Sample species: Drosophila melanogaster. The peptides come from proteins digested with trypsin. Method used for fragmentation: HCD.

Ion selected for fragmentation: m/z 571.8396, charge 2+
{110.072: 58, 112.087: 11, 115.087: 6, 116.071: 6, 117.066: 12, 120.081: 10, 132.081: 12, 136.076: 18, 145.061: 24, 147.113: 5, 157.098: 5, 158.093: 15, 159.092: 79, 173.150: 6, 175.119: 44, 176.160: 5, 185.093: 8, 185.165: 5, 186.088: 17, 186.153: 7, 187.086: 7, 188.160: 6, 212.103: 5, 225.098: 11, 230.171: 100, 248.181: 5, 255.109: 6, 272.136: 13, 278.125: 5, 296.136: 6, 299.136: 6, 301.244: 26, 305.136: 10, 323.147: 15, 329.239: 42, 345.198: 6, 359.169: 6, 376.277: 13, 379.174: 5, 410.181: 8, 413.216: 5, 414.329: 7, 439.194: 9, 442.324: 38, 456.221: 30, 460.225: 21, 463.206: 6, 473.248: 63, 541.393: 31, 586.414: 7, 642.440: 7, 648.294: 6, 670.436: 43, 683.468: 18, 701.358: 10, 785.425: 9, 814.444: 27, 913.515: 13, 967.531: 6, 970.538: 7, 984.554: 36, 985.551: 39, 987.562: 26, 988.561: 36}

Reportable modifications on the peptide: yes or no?
Yes, list a TMT 6/10/11-plex tag on the N-terminus and deamidation on Q4.

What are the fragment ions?
tag ion 230.171 | y4 473.248 | y1 175.119 | b4 670.436 | b1 329.239 | b2 442.324 | b3 541.393 | y4-NH3 456.221 | y7 814.444 | a1 301.244 | y1-NH3 158.093 | y2-NH3 272.136 | immonium R-NH3 112.087 | y6 701.358 | a4 642.440 | a2 414.329 | y3-NH3 359.169 | internal-PSN 299.136

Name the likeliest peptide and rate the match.
[+229.1629]-VIVQ[+0.9840]PSNR 99%

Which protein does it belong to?
Alpha-aminoadipic semialdehyde synthase, mitochondrial (BEST:CK02318, Q6NP53), residues 91 to 98 (shared; other genes: 1).

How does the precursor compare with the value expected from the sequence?
Expected m/z 571.8402; deviation -1.0 ppm.

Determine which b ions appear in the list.
b1, b2, b3 and b4.

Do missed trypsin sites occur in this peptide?
No, none.